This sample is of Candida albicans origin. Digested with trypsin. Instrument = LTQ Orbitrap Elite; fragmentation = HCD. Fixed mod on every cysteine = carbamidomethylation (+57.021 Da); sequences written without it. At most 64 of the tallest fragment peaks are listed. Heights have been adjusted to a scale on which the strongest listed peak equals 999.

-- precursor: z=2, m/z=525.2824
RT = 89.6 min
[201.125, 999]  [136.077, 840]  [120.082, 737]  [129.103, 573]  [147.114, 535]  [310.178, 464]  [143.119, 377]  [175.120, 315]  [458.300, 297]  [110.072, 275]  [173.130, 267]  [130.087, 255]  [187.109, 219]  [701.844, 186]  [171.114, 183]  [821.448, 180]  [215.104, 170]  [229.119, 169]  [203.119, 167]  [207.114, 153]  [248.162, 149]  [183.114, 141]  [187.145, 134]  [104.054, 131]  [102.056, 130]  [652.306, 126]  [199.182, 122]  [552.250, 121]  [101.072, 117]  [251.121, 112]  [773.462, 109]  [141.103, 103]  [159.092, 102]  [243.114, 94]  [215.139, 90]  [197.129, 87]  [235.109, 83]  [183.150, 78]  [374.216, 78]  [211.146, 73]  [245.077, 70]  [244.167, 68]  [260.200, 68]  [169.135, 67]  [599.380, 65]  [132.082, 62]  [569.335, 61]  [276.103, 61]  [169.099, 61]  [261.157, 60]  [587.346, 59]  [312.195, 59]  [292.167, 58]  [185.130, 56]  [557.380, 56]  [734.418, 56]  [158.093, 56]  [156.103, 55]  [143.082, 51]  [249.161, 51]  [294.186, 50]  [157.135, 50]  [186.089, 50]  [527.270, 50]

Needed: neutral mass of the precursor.
It is 1048.550 Da, since (m/z − 1.00728) × 2 gives that value.

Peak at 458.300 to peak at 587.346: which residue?
Between the peaks lies a gap of 129.046, matching glutamate (E), for which the residue mass is 129.043.

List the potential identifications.
DLSFEPLTK [99%]

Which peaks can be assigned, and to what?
{"imm(E)": 102.056, "imm(F)": 120.082, "y1-H2O": 129.103, "y1-NH3": 130.087, "y1": 147.114, "a2": 201.125, "b2": 229.119, "y2": 248.162, "int PLT-H2O": 294.186, "int PLT": 312.195, "y4": 458.300, "y5-H2O": 569.335, "y5": 587.346, "y6": 734.418, "y7": 821.448}

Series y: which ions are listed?
y1, y2, y4, y5, y6 and y7.

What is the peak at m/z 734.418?
That peak, m/z 734.418, is y6: the last 6 residues (FEPLTK), charge 1+.